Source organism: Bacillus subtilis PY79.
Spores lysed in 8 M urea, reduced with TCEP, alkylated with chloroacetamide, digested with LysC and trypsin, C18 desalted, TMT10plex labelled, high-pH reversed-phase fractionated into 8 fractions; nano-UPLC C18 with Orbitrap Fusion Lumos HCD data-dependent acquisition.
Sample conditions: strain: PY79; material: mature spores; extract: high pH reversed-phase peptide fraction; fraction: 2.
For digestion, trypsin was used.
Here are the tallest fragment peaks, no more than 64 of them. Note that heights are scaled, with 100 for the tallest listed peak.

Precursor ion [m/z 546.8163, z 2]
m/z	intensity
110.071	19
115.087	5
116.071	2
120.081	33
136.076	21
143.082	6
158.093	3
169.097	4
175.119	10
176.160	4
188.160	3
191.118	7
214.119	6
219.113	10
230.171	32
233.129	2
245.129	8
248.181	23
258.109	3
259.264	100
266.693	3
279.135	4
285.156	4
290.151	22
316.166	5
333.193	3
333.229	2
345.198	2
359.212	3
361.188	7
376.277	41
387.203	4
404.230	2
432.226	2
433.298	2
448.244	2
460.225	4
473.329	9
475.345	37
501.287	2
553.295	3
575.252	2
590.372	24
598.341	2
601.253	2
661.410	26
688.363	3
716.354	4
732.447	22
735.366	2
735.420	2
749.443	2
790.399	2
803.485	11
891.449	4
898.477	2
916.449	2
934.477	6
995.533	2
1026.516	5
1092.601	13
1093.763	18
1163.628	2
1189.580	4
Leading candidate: AAFAAADVK(tmt)
Reliability: very high, 99%
Mods: a TMT 6/10/11-plex tag on K9; Chemical formula: C47[13C]4H82N11[15N]O14; Bond coverage: 7 of 8; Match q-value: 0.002; Protein match: Uncharacterized oxidoreductase YoxD (yoxD, P14802); Protein's organism: Bacillus subtilis; Observed mass: 1091.618 Da
Peak labels:
- y1, 376.28
- y2, 475.35
- y3, 590.37
- y4, 661.41
- y5, 732.45
- y6, 803.49
- b2, 143.08
- b3, 290.15
- b4, 361.19
- b5, 432.23
- a2, 115.09
- a4, 333.19
- a5, 404.23
- int. AAA, 214.12
- int. AAD, 258.11
- imm. F, 120.08
- whole tag, 230.17